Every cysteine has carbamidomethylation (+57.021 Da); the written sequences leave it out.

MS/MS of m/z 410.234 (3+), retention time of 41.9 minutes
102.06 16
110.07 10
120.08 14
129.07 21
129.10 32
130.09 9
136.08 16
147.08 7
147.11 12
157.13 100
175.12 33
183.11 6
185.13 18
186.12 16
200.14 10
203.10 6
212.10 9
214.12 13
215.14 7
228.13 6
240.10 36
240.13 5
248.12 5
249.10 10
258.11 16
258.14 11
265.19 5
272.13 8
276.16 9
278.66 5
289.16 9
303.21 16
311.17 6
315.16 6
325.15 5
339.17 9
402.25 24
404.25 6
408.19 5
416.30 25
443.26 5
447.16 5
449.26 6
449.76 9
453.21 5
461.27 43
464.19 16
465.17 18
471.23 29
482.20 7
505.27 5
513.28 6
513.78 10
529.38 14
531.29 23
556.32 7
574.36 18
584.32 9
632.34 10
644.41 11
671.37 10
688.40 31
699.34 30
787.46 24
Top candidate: AIEQVNIGKEK
Reliability: 0.99
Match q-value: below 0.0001
From protein: Mammalian ependymin-related protein 1-like (DPMN_088273, A0A9D4KTU5)
Precursor neutral mass: 1227.680 Da
Peak identities:
* 102.06 = imm E
* 129.10 = y1-18
* 130.09 = y1-17
* 147.11 = y1
* 157.13 = a2
* 185.13 = b2
* 258.14 = y2-18
* 276.16 = y2
* 315.16 = GKE internal
* 404.25 = y3
* 449.26 = y8-18^2
* 449.76 = y8-17^2
* 461.27 = y4
* 513.78 = y9-18^2
* 574.36 = y5
* 671.37 = y6-17
* 688.40 = y6
* 787.46 = y7

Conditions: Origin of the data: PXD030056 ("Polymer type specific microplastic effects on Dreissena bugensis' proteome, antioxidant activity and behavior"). Species of origin: Dreissena rostriformis bugensis. The sample: material: digestive gland. Digestion was done with trypsin. Mass spectrometer used: Q Exactive HF-X.